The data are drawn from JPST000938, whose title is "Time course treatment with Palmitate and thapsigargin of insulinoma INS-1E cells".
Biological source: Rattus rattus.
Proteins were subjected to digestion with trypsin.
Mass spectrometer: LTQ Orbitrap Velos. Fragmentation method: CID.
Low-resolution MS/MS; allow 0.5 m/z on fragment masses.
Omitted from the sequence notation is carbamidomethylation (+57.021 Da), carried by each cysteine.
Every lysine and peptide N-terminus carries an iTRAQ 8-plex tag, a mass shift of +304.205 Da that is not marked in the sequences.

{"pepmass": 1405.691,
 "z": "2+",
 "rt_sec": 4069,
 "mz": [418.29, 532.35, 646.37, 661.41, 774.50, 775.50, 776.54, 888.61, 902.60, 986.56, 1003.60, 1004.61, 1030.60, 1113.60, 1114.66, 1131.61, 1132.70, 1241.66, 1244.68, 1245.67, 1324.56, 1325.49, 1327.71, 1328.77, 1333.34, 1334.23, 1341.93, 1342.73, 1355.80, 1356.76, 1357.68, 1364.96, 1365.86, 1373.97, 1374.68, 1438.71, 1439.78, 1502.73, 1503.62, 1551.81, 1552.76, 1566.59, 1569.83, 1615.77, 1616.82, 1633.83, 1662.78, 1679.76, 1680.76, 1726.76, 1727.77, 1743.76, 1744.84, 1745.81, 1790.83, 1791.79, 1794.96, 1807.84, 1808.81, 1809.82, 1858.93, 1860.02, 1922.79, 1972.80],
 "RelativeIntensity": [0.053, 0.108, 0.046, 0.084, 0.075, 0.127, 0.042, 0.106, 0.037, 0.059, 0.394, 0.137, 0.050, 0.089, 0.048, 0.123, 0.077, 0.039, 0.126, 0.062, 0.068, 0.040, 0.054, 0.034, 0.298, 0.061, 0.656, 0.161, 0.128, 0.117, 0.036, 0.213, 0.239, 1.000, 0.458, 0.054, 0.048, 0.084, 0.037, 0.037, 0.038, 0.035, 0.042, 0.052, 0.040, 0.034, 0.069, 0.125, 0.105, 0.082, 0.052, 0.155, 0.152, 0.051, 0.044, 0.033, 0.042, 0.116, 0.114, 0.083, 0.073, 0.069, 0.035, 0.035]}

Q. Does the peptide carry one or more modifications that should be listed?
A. Yes: oxidation on M9 and oxidation on M12.

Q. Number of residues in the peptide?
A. Length: 20 residues.

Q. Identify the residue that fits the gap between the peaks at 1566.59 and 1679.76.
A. Observed 113.17, residue mass 113.08, matched to leucine or isoleucine (L/I).

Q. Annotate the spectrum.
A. 661.41: y5, 774.50: y6 +I, 902.60: y7 +Q, 1030.60: y8 +Q, 1566.59: y12, 1679.76: y13 +L, 1807.84: y14 +Q, 1922.79: y15 +D, 418.29: b1 +I, 646.37: b3 +NN, 775.50: b4 +E, 888.61: b5 +I, 1003.60: b6 +D, 1131.61: b7 +Q, 1244.68: b8 +L, 1633.83: b11 +M[Oxidation]NQ, 1662.78: y13-NH3, 1790.83: y14-NH3, 986.56: b6-NH3, 1113.60: b7-H2O, 1374.68: b9-NH3, 1615.77: b11-H2O, 532.35: y4 or b2, 776.54: b4 isotope, 1004.61: b6 isotope, 1132.70: b7 isotope, 1245.67: b8 isotope, 1680.76: y13 isotope, 1791.79: y14-NH3 isotope, 1808.81: y14 isotope

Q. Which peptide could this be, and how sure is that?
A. INNEIDQLM[Oxidation]NQM[Oxidation]QQIETQQR (confidence 99%)

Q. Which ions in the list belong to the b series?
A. b1, b3, b4, b5, b6, b7, b8 and b11.